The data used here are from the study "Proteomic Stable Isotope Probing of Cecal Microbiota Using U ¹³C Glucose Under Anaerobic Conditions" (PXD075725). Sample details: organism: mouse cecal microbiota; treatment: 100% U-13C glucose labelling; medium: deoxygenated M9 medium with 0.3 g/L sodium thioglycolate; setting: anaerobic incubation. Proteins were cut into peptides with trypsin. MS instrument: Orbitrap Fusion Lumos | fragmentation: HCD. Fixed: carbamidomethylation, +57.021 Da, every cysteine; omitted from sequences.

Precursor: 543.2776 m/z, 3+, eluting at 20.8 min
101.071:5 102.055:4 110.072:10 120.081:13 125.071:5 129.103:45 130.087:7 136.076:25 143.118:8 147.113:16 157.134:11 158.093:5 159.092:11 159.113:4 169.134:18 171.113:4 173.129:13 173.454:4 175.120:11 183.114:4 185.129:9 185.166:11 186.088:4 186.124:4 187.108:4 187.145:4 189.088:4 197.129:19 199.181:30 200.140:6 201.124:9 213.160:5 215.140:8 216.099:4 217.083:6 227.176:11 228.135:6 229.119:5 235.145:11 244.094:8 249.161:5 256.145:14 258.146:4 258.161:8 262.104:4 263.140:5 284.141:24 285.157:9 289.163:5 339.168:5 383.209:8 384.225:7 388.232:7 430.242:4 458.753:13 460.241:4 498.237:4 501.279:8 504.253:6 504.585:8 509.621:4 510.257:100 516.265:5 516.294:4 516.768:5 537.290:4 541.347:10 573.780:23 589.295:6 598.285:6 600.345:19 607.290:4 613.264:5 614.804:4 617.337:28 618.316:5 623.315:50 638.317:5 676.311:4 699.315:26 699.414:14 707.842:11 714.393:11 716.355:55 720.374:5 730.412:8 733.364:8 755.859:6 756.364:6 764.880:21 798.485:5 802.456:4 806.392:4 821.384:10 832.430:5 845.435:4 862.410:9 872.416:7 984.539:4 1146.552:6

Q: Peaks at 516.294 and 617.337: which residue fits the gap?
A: The residue mass of threonine (T) is 101.048, which matches the gap of 101.043.

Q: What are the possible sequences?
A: VPWVDDNGKTQVNR
Confidence: almost certain, 99%

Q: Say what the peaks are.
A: imm. Q = 101.071; y_1-NH3 = 158.093; imm. W = 159.092; a_2 = 169.134; y_1 = 175.120; b_2 = 197.129; y_2 = 289.163; b_3 = 383.209; y_3 = 388.232; y_8^2 = 458.753; PWVD internal = 498.237; y_13^3 = 510.257; y_9^2 = 516.265; y_4 = 516.294; y_9^2 13C = 516.768; y_10^2 = 573.780; PWVDD internal = 613.264; y_11-NH3^2 = 614.804; y_5 = 617.337; y_11^2 = 623.315; y_12-NH3^2 = 707.842; y_12^2 = 716.355; y_13-NH3^2 = 756.364; y_13^2 = 764.880; y_7 = 802.456; y_10 = 1146.552